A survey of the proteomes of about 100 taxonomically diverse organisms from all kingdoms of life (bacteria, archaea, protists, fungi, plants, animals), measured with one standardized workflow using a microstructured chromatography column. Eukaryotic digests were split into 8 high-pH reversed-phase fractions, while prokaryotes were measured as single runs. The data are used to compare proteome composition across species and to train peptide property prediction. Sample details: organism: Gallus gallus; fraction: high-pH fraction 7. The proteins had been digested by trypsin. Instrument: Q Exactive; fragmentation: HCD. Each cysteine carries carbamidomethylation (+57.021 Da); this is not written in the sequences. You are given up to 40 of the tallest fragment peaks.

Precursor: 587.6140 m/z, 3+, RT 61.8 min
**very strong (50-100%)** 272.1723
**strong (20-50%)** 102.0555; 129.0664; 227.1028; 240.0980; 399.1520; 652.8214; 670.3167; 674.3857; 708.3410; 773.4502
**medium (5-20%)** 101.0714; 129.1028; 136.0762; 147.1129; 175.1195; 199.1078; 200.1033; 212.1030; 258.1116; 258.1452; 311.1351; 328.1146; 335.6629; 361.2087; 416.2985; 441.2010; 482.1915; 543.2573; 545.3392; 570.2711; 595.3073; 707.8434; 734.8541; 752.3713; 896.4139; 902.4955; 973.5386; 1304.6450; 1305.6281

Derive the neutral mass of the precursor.
The value is 1759.820 Da, the product of (m/z − 1.00728) and 3.

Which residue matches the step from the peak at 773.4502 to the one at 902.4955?
That is a gap of 129.0453, so it matches glutamate (E) (residue mass 129.0426).

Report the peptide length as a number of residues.
It has 15 residues.

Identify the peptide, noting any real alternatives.
EQAQDSEAEVEELRK (almost certain)

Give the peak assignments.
[(101.0714, "imm. Q"), (102.0555, "a1"), (129.1028, "y1-H2O"), (147.1129, "y1"), (200.1033, "int. QA"), (240.0980, "b2-H2O"), (258.1116, "b2"), (311.1351, "b3-H2O"), (416.2985, "y3"), (545.3392, "y4"), (595.3073, "y10 2+"), (652.8214, "y11 2+"), (674.3857, "y5"), (707.8434, "y12-H2O 2+"), (708.3410, "y12-NH3 2+"), (752.3713, "y13 2+"), (773.4502, "y6"), (902.4955, "y7"), (973.5386, "y8"), (1304.6450, "y11")]

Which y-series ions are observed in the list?
y1, y3, y4, y5, y6, y7, y8, y10, y11 and y13.